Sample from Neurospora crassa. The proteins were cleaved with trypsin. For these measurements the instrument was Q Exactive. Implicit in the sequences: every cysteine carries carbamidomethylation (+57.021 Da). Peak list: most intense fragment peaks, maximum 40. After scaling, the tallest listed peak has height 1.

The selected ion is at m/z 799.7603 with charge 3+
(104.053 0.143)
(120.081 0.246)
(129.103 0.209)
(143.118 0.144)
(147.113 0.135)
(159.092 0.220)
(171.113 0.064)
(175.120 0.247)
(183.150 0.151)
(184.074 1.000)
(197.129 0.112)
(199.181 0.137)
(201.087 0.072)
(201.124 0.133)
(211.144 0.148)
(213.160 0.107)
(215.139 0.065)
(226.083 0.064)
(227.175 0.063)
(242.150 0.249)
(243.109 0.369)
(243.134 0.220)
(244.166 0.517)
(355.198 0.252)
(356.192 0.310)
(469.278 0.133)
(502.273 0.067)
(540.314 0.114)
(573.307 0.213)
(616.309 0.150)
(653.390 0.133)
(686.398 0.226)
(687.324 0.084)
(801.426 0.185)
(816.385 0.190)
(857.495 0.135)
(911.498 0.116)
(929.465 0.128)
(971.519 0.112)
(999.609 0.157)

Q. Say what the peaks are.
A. 104.053 imm. M, 129.103 y1-H2O, 147.113 y1, 159.092 imm. W, 226.083 b2-NH3, 243.109 b2, 244.166 y2, 355.198 y3-H2O, 356.192 b3, 469.278 b4, 540.314 b5, 616.309 y5, 653.390 b6, 816.385 y7, 929.465 y8

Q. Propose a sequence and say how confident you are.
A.
- NQLIAIMETVELLLEAGWEPK, firm, 99%

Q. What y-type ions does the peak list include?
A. y1, y2, y5, y7 and y8.

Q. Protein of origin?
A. Carboxypeptidase s (NCU11129, A7UWJ0), residues 211 to 231.

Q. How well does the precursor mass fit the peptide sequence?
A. The mass error is -2.9 ppm, as the calculated m/z is 799.7627.

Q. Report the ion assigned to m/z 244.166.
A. What appears at m/z 244.166 is y2, namely the last 2 residues (PK), charge 1+.